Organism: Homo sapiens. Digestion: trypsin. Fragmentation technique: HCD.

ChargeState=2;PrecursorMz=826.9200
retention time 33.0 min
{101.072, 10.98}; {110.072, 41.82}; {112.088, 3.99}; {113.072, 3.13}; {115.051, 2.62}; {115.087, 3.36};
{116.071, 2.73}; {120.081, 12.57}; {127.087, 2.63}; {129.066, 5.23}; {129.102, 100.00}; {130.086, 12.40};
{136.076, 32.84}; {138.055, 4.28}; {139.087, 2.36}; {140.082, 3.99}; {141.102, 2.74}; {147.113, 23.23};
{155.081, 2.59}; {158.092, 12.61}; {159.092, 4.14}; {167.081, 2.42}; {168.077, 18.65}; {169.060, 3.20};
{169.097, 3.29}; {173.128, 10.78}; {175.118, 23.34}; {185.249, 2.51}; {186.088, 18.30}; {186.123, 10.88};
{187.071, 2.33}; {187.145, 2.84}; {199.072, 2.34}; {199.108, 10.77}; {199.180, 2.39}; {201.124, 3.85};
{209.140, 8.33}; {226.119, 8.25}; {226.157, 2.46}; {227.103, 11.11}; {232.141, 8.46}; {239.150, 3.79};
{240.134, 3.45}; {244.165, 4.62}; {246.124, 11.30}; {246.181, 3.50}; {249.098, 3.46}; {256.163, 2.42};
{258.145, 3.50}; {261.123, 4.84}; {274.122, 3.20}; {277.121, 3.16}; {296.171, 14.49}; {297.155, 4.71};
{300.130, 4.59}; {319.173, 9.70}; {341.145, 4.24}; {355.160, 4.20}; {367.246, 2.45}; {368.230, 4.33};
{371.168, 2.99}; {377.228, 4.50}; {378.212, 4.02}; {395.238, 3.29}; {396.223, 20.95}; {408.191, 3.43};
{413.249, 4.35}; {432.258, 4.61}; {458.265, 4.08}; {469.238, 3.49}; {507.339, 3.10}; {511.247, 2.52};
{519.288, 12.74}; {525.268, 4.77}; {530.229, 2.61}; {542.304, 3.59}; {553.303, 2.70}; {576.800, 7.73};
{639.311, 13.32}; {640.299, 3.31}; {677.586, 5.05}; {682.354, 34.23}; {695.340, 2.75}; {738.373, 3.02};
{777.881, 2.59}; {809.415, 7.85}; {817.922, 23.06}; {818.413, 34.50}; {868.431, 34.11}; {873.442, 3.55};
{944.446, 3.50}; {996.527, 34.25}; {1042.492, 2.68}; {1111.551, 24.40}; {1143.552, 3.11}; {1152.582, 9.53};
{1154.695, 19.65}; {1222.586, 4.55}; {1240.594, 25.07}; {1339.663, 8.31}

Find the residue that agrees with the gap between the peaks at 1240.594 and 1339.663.
With a residue mass of 99.068, valine (V) matches the gap of 99.069.

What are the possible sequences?
QGKVEDKWYSLSGR
Conf.: confident, 99%

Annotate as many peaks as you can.
* 101.072 = a1
* 112.088 = immonium R-NH3
* 136.076 = immonium Y
* 158.092 = a2
* 159.092 = immonium W
* 168.077 = b2-H2O
* 169.060 = b2-NH3
* 173.128 = int. SL-CO
* 175.118 = y1
* 186.088 = b2
* 186.123 = int. GK
* 201.124 = int. SL
* 232.141 = y2
* 240.134 = int. LSG-H2O
* 258.145 = int. LSG
* 296.171 = b3-H2O
* 297.155 = b3-NH3
* 319.173 = y3
* 395.238 = b4-H2O
* 396.223 = b4-NH3
* 413.249 = b4
* 432.258 = y4
* 519.288 = y5
* 525.268 = b5-NH3
* 639.311 = b6-H2O
* 640.299 = b6-NH3
* 682.354 = y6
* 817.922 = precursor-H2O++
* 818.413 = precursor-NH3++
* 868.431 = y7
* 996.527 = y8
* 1111.551 = y9
* 1222.586 = y10-H2O
* 1240.594 = y10
* 1339.663 = y11

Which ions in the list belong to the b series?
b2 and b4.